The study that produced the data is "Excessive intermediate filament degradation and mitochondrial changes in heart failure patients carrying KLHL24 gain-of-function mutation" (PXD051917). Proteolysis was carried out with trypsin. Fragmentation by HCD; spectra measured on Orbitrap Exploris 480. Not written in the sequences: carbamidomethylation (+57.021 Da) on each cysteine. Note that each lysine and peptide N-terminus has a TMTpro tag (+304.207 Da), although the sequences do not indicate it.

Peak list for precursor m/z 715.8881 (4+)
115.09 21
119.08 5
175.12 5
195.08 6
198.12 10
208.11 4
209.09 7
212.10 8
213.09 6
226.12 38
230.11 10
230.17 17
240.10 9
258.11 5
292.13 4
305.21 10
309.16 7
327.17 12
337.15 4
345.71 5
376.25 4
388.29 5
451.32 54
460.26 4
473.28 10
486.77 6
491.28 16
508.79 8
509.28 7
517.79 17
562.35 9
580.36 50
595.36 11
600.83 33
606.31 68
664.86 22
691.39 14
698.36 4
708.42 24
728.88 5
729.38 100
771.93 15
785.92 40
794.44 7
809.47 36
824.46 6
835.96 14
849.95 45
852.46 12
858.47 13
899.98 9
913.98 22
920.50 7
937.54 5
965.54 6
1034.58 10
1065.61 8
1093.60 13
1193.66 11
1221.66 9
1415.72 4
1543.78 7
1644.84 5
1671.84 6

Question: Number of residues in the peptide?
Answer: Peptide length = 19 residues.

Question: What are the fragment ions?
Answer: 198.12 = internal QP-28, 212.10 = internal QT-18, 213.09 = internal DP, 226.12 = internal QP, 230.11 = internal QT, 240.10 = internal QE-18, 258.11 = internal QE, 305.21 = whole tag, 309.16 = internal PQT-18, 327.17 = internal PQT, 345.71 = y3-18^2, 376.25 = b1, 451.32 = y1, 460.26 = y5-18^2, 486.77 = b6^2, 491.28 = b2, 508.79 = y6-18^2, 509.28 = y6-17^2, 517.79 = y6^2, 562.35 = y2-18, 580.36 = y2, 595.36 = internal PLRLD, 600.83 = b8^2, 606.31 = b3, 664.86 = b9^2, 691.39 = y3-17, 708.42 = y3, 729.38 = b10^2, 785.92 = b11^2, 809.47 = y4, 849.95 = b12^2, 913.98 = b13^2, 920.50 = y5-17, 937.54 = y5, 1034.58 = y6

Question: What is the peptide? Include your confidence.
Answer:
#1 ADDPLRLDQELQQPQTQEK (prob. 99%)

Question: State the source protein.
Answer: TP53-binding protein 1 (TP53BP1, Q12888), residues 840 to 858.